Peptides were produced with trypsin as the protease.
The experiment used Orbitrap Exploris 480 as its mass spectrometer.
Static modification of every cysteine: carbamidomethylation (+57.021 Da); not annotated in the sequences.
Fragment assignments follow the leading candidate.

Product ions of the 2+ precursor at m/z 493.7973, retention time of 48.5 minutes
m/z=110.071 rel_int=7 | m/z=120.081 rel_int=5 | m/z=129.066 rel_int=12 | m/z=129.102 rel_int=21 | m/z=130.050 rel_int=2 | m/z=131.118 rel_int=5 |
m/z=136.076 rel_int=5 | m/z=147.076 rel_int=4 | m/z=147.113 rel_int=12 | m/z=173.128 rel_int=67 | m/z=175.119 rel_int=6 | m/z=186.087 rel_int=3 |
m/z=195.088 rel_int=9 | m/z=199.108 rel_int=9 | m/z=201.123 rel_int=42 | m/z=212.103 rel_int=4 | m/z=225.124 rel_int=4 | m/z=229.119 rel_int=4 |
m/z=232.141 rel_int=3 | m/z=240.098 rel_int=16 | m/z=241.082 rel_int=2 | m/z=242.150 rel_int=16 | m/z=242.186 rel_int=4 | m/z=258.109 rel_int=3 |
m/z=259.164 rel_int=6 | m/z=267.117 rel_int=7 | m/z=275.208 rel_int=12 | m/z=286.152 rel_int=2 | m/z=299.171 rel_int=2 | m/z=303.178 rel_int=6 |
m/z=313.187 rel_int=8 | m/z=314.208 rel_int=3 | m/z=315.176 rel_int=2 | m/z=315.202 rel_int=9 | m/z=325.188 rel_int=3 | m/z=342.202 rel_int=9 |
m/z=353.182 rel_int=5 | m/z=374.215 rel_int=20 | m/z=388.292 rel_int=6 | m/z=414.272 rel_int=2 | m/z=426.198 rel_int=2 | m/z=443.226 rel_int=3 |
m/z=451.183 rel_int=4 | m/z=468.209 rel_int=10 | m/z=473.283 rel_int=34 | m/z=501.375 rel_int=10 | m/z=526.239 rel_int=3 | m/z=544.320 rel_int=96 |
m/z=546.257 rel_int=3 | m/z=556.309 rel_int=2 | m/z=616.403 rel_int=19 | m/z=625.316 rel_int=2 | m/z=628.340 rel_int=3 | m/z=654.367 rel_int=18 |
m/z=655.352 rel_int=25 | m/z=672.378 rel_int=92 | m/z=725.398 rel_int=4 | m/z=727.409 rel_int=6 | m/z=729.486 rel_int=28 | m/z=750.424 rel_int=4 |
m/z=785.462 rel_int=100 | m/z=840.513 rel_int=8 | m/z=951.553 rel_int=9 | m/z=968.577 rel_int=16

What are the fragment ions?
147.113 -> y1 +K, 275.208 -> y2 +K, 388.292 -> y3 +L, 501.375 -> y4 +L, 616.403 -> y5 +D, 729.486 -> y6 +L, 258.109 -> b2 +EQ, 129.102 -> y1-H2O, 840.513 -> y7-NH3, 240.098 -> b2-H2O, 241.082 -> b2-NH3, 353.182 -> b3-H2O, 468.209 -> b4-H2O

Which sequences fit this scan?
EQLDLLKK
Confidence: 99%

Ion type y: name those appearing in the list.
y1, y2, y3, y4, y5 and y6.

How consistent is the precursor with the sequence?
By calculation the m/z is 493.7977, which means an error of -0.8 ppm.

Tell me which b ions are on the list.
b2.

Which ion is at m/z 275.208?
The annotation at m/z 275.208 is y2, which stands for the last 2 residues (KK), charge 1+.